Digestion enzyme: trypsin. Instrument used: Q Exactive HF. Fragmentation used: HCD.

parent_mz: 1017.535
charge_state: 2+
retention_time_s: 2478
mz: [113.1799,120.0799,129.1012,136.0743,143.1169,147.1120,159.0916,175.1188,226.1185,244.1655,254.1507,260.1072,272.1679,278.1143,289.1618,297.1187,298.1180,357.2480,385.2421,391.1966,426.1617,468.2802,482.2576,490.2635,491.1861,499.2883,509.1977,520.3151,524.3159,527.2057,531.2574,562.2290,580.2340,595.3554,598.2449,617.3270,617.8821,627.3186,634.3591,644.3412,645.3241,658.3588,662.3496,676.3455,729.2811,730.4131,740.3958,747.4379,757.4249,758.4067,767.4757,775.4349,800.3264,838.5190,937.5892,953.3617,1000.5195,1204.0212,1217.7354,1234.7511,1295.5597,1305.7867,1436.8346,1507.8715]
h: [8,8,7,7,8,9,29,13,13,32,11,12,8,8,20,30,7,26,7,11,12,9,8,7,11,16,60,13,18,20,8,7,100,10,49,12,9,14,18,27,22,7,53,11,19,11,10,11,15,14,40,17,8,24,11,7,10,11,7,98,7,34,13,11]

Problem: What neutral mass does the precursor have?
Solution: Take the m/z, subtract 1.00728, multiply what remains by 2, and you get 2033.055 Da.

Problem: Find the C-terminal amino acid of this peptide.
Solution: That is lysine (K).

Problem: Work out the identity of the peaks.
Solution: y1 +K at 147.1120 | y2 +P at 244.1655 | y7 at 767.4757 | y8 +A at 838.5190 | y9 +V at 937.5892 | y12 +PSL at 1234.7511 | y12++ at 617.8821 | y13 +A at 1305.7867 | y14 +M at 1436.8346 | y15 +A at 1507.8715 | b3 +[-17.0265]-QGQ at 297.1187 | b4 +E at 426.1617 | b5 +T at 527.2057 | b6 +A at 598.2449 | b7 +M at 729.2811 | b8 +A at 800.3264 | y1-H2O at 129.1012 | y12-NH3 at 1217.7354 | b5-H2O at 509.1977 | b6-H2O at 580.2340 | int(PSLVA) at 468.2802 | int(PALNK) at 524.3159

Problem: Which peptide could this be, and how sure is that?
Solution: [-17.0265]-QGQETAMAPSLVAPALNKPK
Match confidence: high, 99%